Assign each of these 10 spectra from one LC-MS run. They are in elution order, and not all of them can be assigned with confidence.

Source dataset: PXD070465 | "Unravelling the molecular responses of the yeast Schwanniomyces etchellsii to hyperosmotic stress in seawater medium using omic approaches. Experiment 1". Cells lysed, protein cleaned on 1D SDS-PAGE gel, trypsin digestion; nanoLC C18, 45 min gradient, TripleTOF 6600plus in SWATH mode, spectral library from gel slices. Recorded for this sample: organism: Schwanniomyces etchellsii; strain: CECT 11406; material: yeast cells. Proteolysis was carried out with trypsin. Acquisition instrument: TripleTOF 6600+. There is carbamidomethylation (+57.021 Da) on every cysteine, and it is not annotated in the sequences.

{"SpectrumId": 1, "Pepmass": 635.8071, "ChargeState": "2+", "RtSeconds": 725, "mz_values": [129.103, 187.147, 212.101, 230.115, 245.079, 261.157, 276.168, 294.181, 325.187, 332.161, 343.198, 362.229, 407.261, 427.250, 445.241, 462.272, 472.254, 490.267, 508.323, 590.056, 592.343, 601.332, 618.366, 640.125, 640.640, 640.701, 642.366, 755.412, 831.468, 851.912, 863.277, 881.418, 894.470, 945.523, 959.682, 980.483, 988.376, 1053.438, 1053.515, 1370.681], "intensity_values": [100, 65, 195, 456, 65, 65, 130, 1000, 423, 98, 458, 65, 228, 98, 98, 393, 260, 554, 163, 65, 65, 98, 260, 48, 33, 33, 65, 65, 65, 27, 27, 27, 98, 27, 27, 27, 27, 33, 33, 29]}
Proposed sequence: unassigned

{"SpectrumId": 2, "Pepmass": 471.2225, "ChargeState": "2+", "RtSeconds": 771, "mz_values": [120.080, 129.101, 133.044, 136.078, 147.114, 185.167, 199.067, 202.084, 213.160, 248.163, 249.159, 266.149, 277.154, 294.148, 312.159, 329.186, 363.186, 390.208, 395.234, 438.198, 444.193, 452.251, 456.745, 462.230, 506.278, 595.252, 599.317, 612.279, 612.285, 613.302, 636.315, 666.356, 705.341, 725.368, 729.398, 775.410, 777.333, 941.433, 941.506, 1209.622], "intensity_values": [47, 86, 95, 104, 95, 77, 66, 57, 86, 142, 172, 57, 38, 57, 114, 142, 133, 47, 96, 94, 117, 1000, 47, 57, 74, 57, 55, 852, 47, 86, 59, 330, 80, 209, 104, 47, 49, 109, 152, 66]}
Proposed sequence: ESLCGFTK
Match probability: 0.98
Cleavages seen: 6 of 7
Annotation: 147.114: y1, 248.163: y2, 395.234: y3, 452.251: y4, 612.279: y5, 725.368: y6, 363.186: y6²⁺, 129.101: y1-H2O, 595.252: y5-NH3, 312.159: b3-H2O, 777.333: b7-H2O, 120.080: immonium F, 133.044: immonium C(cam)

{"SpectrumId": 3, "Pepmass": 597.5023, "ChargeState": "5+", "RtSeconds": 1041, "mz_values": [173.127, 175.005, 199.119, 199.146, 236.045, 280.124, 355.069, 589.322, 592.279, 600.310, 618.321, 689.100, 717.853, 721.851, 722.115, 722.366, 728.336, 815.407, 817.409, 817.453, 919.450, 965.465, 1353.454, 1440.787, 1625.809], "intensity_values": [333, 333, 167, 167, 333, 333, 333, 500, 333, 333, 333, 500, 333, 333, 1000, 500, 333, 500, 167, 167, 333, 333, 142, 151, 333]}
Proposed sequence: no peptide assigned

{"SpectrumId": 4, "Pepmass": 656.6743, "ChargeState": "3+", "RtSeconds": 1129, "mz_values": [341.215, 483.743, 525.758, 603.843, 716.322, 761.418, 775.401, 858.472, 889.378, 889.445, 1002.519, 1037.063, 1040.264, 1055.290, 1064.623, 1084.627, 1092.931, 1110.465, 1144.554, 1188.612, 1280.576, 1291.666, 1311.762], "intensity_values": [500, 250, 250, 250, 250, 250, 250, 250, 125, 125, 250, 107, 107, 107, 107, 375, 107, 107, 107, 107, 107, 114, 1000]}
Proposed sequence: HRQTIVACLNDGDISIR
Match probability: 0.60
Not ruled out: another sequence or form, probability 0.40
Annotation: 775.401: y7, 889.445: y8, 1002.519: y9, 483.743: b8²⁺, 1144.554: y10-H2O

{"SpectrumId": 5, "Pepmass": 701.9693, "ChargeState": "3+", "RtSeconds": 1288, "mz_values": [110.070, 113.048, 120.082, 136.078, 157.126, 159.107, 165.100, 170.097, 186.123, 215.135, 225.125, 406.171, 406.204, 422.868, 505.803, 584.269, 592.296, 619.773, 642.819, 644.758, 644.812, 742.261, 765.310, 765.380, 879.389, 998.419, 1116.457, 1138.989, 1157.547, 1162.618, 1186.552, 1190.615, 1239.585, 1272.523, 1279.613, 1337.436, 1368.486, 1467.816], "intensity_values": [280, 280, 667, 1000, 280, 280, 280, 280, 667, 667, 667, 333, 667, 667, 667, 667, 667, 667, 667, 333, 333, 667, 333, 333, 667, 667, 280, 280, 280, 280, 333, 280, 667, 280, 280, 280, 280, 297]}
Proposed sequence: no confident match

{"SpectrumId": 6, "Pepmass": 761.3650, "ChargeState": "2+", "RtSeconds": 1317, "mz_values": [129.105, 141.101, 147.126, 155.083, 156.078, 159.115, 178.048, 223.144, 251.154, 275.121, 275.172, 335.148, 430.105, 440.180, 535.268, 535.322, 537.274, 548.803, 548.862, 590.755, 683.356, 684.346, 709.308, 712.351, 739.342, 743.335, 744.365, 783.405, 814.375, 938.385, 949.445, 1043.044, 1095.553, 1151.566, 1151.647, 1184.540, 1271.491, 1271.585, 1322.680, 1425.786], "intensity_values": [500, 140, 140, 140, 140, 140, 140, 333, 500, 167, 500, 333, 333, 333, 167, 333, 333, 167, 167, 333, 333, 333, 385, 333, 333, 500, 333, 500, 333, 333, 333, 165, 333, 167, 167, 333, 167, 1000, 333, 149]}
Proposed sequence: HLSEFELENFEK
Match probability: 0.75
Not ruled out: another sequence or form, probability 0.25
Annotation: 537.274: y4, 1184.540: y9, 1271.585: y10, 251.154: b2, 743.335: b6

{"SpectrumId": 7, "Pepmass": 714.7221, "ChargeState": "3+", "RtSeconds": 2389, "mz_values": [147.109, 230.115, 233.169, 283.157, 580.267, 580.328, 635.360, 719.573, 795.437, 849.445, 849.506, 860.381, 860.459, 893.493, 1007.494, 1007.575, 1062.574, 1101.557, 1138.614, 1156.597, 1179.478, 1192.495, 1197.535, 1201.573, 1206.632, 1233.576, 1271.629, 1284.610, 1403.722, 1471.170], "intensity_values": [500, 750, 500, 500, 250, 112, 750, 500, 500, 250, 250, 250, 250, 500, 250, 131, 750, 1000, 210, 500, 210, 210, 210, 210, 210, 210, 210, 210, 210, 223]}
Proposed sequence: unknown

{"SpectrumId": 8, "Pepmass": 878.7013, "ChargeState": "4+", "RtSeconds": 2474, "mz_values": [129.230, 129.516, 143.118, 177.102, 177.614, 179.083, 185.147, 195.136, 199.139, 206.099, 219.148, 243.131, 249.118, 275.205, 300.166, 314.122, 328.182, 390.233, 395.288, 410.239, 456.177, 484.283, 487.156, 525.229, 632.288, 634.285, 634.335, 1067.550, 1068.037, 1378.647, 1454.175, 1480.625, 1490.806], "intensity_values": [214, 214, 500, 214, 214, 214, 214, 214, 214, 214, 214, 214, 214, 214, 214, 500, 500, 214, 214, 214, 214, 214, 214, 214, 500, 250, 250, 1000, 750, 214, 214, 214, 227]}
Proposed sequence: no confident match

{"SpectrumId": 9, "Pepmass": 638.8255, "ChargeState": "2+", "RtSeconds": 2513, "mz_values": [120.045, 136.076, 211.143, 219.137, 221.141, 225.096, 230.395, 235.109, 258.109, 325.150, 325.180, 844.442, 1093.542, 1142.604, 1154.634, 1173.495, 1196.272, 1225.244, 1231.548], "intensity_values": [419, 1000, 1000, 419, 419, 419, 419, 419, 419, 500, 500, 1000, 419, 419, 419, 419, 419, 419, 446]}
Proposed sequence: no reliable match

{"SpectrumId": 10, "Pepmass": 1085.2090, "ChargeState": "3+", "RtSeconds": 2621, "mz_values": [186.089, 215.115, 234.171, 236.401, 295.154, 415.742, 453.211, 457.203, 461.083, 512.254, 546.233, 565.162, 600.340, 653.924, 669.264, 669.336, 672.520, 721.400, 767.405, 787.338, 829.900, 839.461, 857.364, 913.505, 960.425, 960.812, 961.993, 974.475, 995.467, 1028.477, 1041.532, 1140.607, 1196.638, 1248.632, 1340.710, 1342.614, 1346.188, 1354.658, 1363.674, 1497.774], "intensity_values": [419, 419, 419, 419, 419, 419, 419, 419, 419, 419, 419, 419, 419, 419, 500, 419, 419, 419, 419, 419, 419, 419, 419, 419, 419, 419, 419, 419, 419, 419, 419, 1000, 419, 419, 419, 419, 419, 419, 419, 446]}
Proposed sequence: no confident match